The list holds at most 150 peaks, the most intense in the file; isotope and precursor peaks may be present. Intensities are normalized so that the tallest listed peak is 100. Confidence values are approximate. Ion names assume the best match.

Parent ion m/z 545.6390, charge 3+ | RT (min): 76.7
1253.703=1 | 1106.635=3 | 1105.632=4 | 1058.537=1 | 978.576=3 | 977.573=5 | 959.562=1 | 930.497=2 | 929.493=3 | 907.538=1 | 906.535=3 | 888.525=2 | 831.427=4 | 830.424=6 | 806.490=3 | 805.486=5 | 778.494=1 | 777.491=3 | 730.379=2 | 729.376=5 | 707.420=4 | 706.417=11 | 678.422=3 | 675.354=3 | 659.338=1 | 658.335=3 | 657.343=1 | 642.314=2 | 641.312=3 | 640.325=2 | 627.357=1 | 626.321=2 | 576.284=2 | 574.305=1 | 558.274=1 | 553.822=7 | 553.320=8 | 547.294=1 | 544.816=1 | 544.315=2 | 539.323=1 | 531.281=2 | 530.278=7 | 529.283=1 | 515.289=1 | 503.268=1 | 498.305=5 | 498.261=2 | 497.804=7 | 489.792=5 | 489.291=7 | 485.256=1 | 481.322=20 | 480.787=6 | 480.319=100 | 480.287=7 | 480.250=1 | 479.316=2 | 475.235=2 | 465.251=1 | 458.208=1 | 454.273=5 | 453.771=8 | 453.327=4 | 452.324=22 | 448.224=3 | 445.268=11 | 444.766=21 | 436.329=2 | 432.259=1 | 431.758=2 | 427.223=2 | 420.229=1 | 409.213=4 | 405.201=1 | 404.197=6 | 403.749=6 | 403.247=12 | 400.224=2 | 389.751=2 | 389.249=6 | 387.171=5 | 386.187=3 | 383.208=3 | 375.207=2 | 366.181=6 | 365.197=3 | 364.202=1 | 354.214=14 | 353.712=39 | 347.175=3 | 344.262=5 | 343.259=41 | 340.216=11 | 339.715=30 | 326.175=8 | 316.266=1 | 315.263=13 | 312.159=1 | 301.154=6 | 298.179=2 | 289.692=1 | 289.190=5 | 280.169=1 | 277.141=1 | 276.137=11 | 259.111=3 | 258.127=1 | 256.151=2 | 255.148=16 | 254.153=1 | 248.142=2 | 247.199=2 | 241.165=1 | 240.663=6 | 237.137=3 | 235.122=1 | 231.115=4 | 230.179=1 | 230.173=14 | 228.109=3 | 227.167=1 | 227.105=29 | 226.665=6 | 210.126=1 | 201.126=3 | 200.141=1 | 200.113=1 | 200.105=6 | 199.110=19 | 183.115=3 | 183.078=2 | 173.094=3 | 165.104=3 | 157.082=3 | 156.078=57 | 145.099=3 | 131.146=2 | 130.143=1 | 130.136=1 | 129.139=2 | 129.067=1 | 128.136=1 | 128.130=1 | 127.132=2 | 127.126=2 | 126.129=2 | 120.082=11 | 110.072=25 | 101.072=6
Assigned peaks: 156.078 y1 +H, 255.148 y2 +V, 383.208 y3 +Q, 530.278 y4 +F, 658.335 y5 +Q, 729.376 y6 +A, 830.424 y7 +T, 929.493 y8 +V, 465.251 y8++, 1058.537 y9 +E, 343.259 b1 +[TMT6plex]-L, 480.319 b2 +H, 240.663 b2++, 289.190 b3++ +P, 706.417 b4 +E, 353.712 b4++, 805.486 b5 +V, 403.247 b5++, 906.535 b6 +T, 453.771 b6++, 977.573 b7 +A, 489.291 b7++, 1105.632 b8 +Q, 553.320 b8++, 237.137 y2-H2O, 365.197 y3-H2O, 366.181 y3-NH3, 641.312 y5-NH3, 888.525 b6-H2O, 444.766 b6-H2O++, 959.562 b7-H2O, 480.287 b7-H2O++, 315.263 a1, 452.324 a2, 678.422 a4, 777.491 a5, 145.099 int TA-CO, 173.094 int TA, 183.115 int VT-H2O, 199.110 int PE-CO, 200.105 int AQ, 201.126 int VT, 227.105 int PE, 235.122 int HP, 248.142 int QF-CO, 276.137 int QF, 301.154 int TAQ, 326.175 int PEV, 347.175 int AQF, 375.207 int FQV, 400.224 int VTAQ, 404.197 int QFQ, 427.223 int PEVT, 448.224 int TAQF, 475.235 int AQFQ, 498.261 int PEVTA, 503.268 int QFQV, 626.321 int PEVTAQ, 101.072 imm Q, 110.072 imm H, 120.082 imm F, 230.173 whole tag, 126.129 tag reporter, 127.126 tag reporter, 127.132 tag reporter, 128.130 tag reporter, 128.136 tag reporter, 129.139 tag reporter, 130.136 tag reporter, 130.143 tag reporter, 131.146 tag reporter, 157.082 y1 isotope, 200.113 int PE-CO isotope, 228.109 int PE isotope, 241.165 b2++ isotope, 256.151 y2 isotope, 277.141 int QF isotope, 289.692 b3++ isotope, 316.266 a1 isotope, 344.262 b1 isotope, 354.214 b4++ isotope, 403.749 b5++ isotope, 405.201 int QFQ isotope, 445.268 b6-H2O++ isotope, 453.327 a2 isotope, 454.273 b6++ isotope, 480.787 b7-H2O++ isotope, 481.322 b2 isotope, 489.792 b7++ isotope, 531.281 y4 isotope, 553.822 b8++ isotope, 642.314 y5-NH3 isotope, 659.338 y5 isotope, 707.420 b4 isotope, 730.379 y6 isotope, 778.494 a5 isotope, 806.490 b5 isotope, 831.427 y7 isotope, 907.538 b6 isotope, 930.497 y8 isotope, 978.576 b7 isotope, 1106.635 b8 isotope
Top candidate: [TMT6plex]-LHPEVTAQFQVH
Match probability: 99%
Competing matches: none
Formula: C72[13C]4H116N19[15N]O20; Matched intensity: 85%; Bonds covered: 11 of 11; Source protein: Large ribosomal subunit protein bL9 (rplI, B8G0I9); Species: Desulfitobacterium hafniense; Specificity: one end was not made by the enzyme

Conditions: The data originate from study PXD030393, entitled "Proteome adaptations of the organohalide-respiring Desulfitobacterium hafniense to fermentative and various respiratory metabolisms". Organism: Desulfitobacterium hafniense DCB-2. Protein cleavage by trypsin. For these measurements the instrument was Orbitrap Fusion Lumos and fragmentation was done by HCD.